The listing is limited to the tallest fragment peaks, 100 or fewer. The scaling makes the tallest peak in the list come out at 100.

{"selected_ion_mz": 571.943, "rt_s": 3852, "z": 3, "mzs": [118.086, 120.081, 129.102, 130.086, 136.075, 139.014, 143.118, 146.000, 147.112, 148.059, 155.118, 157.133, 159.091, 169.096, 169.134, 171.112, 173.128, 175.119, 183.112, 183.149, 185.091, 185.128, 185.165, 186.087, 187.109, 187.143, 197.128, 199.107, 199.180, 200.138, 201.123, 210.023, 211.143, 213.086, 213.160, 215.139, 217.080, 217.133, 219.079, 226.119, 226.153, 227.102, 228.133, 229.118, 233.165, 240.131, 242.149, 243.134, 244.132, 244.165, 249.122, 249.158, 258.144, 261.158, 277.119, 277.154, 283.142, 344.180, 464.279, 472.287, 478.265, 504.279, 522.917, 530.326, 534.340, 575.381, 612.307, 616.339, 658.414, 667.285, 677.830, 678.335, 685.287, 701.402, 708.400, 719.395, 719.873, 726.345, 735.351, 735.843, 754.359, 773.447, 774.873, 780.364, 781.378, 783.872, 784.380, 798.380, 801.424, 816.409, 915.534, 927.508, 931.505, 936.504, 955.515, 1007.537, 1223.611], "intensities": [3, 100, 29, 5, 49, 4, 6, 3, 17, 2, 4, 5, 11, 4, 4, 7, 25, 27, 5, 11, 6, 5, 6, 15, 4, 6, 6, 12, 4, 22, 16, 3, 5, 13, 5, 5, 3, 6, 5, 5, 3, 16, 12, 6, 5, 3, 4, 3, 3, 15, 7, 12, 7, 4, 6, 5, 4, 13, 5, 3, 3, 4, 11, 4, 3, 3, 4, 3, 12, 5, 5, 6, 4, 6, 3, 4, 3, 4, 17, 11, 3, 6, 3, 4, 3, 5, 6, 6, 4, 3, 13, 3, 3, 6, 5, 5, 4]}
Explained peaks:
- 175.119: y1 +R
- 530.326: y4 +ELI
- 658.414: y5 +K
- 773.447: y6 +D
- 936.504: y7 +Y
- 1007.537: y8 +A
- 504.279: y8^2
- 1223.611: y10 +SE
- 612.307: y10^2
- 677.830: y11^2 +M
- 735.351: y12^2 +D
- 783.872: y13^2 +P
- 522.917: y13^3
- 726.345: y12-H2O^2
- 774.873: y13-H2O^2
- 217.133: a2
- 120.081: imm. F
- 136.075: imm. Y
- 678.335: y11^2 isotope
- 784.380: y13^2 isotope
Peptide call: FPDMSEAYDKELIR
Chance of being right: 99%
Elemental formula: C76H116N18O25S; Backbone bonds with an ion: 10 of 13; Measured neutral mass: 1712.807 Da

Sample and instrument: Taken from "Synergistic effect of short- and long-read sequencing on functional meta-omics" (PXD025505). The sample: organism: human gut metagenome; material: feces; clinical group: healthy; extract: protein fraction from sequential DNA/RNA/protein extraction, in-gel tryptic digest. For digestion, trypsin was used. Spectrometer: Q Exactive HF.